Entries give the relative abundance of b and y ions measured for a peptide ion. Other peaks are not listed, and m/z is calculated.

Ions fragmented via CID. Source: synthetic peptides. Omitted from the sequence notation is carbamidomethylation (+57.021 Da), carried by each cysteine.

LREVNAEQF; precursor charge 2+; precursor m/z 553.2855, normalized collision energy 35
166.0863(60) (y1)
270.1924(60) (b2)
294.1448(200) (y2)
342.1954(20) (b6++)
399.2350(30) (b3)
406.7167(270) (b7++)
423.1874(80) (y3)
470.7460(1000) (b8++)
494.2245(90) (y4)
496.7434(40) (y8++)
498.3035(210) (b4)
608.2675(80) (y5)
612.3464(230) (b5)
683.3835(330) (b6)
707.3359(20) (y6)
812.4261(670) (b7)
836.3785(60) (y7)
940.4847(370) (b8)

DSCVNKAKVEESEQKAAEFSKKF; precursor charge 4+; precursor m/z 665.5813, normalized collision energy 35
203.0663(12) (b2)
255.1577(12) (y4++)
294.1812(134) (y2)
309.8360(12) (y8+++)
328.6920(24) (y5++)
363.0969(134) (b3)
393.2133(12) (y6++)
420.8678(12) (b11+++)
422.2762(49) (y3)
428.7318(37) (y7++)
438.2347(12) (y11+++)
452.2213(24) (b8++)
462.1653(61) (b4)
464.2504(110) (y8++)
467.2454(12) (y12+++)
492.8927(146) (b13+++)
501.7555(159) (b9++)
509.3082(98) (y4)
510.2596(49) (y13+++)
528.2979(73) (y9++)
535.5789(37) (b14+++)
553.2738(37) (y14+++)
566.2768(122) (b10++)
576.2083(61) (b5)
578.2772(37) (b15+++)
586.2966(122) (y15+++)
592.3271(232) (y10++)
601.9562(219) (b16+++)
625.6353(780) (b17+++)
628.9949(256) (y16+++)
630.7981(159) (b11++)
652.6740(183) (y17+++)
656.3766(500) (y5)
674.3141(61) (b12++)
695.3723(183) (y18+++)
700.3644(207) (y12++)
704.3032(61) (b6)
717.6723(98) (b19+++)
733.3866(439) (y19+++)
738.8354(146) (b13++)
746.6829(98) (b20+++)
764.8857(463) (y13++)
766.4094(268) (y20+++)
775.3403(146) (b7)
785.4192(146) (y6)
789.3813(427) (b21+++)
802.8647(171) (b14++)
819.7529(829) (y21+++)
829.4070(463) (y14++)
832.0796(1000) (b22+++)
848.7636(146) (y22+++)
856.4564(329) (y7)
866.9122(244) (b15++)
878.9412(415) (y15++)
902.4307(85) (b16++)
903.4353(159) (b8)
927.4935(195) (y8)
937.9493(61) (b17++)
942.9887(24) (y16++)
978.5073(49) (y17++)
1002.5037(171) (b9)
1055.5884(37) (y9)
1076.0048(73) (b19++)
1119.5208(195) (b20++)
1131.5463(24) (b10)
1183.6470(37) (y10)
1260.5889(12) (b11)

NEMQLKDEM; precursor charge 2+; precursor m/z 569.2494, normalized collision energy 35
244.0928(424) (b2)
261.6151(151) (y4++)
279.1009(121) (y2)
375.1333(394) (b3)
394.1279(212) (y3)
430.2025(182) (b7++)
447.7066(182) (y7++)
494.7238(1000) (b8++)
503.1919(394) (b4)
512.2279(212) (y8++)
522.2228(697) (y4)
616.2759(515) (b5)
635.3069(576) (y5)
744.3709(394) (b6)
763.3655(485) (y6)
859.3978(273) (b7)
894.4059(970) (y7)
988.4404(879) (b8)

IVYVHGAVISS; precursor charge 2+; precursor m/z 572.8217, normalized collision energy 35
193.0819(170) (y2)
213.1598(90) (b2)
306.1660(100) (y3)
370.7081(10) (b7++)
376.2231(20) (b3)
385.2138(20) (y8++)
405.2344(60) (y4)
420.2423(30) (b8++)
466.7455(70) (y9++)
475.2915(20) (b4)
476.7844(230) (b9++)
516.2797(10) (y10++)
520.3004(540) (b10++)
533.2930(40) (y6)
612.3504(40) (b5)
670.3519(30) (y7)
740.4090(140) (b7)
769.4203(40) (y8)
839.4774(520) (b8)
932.4836(390) (y9)
952.5615(1000) (b9)
1039.5935(30) (b10)

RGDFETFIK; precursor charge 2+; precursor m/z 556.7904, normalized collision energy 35
214.1299(20) (b2)
254.6601(20) (y4++)
260.1969(220) (y2)
329.1568(290) (b3)
353.6614(20) (b6++)
407.2653(100) (y3)
427.1956(20) (b7++)
450.2291(30) (y7++)
476.2252(40) (b4)
478.7398(20) (y8++)
508.3130(480) (y4)
605.2678(510) (b5)
637.3555(20) (y5)
706.3155(390) (b6)
784.4240(230) (y6)
853.3839(1000) (b7)
899.4509(20) (y7)
956.4724(60) (y8)
966.4680(990) (b8)

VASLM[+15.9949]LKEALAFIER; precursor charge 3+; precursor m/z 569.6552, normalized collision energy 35
171.1128(30) (b2)
175.1190(40) (y1)
258.1448(10) (b3)
282.6606(60) (y4++)
304.1616(140) (y2)
318.1792(70) (y5++)
371.2289(20) (b4)
374.7213(80) (y6++)
380.2253(20) (b7++)
410.2398(20) (y7++)
417.2456(450) (y3)
444.7466(40) (b8++)
480.2652(260) (b9++)
518.2643(50) (b5)
536.8072(400) (b10++)
538.8086(30) (y9++)
564.3140(970) (y4)
595.3506(20) (y10++)
631.3484(140) (b6)
635.3511(890) (y5)
645.8599(300) (b12++)
668.8683(80) (y11++)
702.4020(140) (b13++)
725.4103(70) (y12++)
748.4352(190) (y6)
759.4433(50) (b7)
766.9233(30) (b14++)
768.9263(1000) (y13++)
804.4449(170) (y14++)
819.4723(30) (y7)
888.4859(50) (b8)
948.5149(30) (y8)
959.5230(160) (b9)
1072.6071(60) (b10)
1143.6442(30) (b11)

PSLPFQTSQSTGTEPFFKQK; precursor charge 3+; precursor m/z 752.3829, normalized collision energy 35
298.1761(30) (b3)
397.7316(30) (y6++)
670.3559(20) (b6)
742.8726(20) (y13++)
793.3965(40) (y14++)
794.4559(70) (y6)
857.4258(30) (y15++)
930.9600(40) (y16++)
979.4863(1000) (y17++)
1036.0283(120) (y18++)
1079.5444(100) (y19++)
1081.5676(20) (y9)

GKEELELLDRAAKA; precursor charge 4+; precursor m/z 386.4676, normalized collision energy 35
258.6663(286) (y5++)
316.1797(286) (y6++)
343.6714(286) (b6++)
372.7218(1000) (y7++)
429.2638(857) (y8++)
493.7851(286) (y9++)
686.3356(143) (b6)

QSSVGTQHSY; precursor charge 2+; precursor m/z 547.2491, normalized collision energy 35
182.0812(20) (y1)
216.0979(60) (b2)
269.1132(60) (y2)
303.1299(20) (b3)
396.1878(80) (y7++)
402.1983(40) (b4)
406.1721(150) (y3)
413.1961(10) (b8++)
439.7038(70) (y8++)
456.7121(80) (b9++)
534.2307(140) (y4)
635.2784(170) (y5)
692.2998(1000) (y6)
791.3682(100) (y7)
825.3849(30) (b8)
878.4003(150) (y8)
912.4170(10) (b9)
965.4323(20) (y9)

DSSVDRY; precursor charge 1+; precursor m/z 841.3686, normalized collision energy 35
338.1823(180) (y2)
639.3097(20) (y5)
660.2947(100) (b6)
726.3417(1000) (y6)

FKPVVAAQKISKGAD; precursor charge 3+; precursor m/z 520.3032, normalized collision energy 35
276.1707(90) (b2)
544.3090(20) (y11++)
590.3144(10) (y6)
593.8431(10) (y12++)
642.3973(1000) (b6)
713.4344(40) (b7)

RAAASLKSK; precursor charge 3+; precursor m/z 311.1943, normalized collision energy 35
147.1128(61) (y1)
181.6235(30) (y3++)
228.1455(91) (b2)
229.1295(61) (b5++)
234.1448(242) (y2)
238.1656(121) (y4++)
281.6816(455) (y5++)
299.1826(1000) (b3)
362.2398(424) (y3)
370.2197(636) (b4)
388.2372(61) (y8++)
393.2350(303) (b8++)
457.2518(485) (b5)
475.3239(242) (y4)
562.3559(151) (y5)
570.3358(151) (b6)

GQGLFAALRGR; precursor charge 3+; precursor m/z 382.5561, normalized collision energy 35
186.0873(110) (b2)
243.1088(10) (b3)
322.2036(30) (y6++)
356.1928(10) (b4)
395.7378(210) (y7++)
452.2798(70) (y8++)
480.7905(1000) (y9++)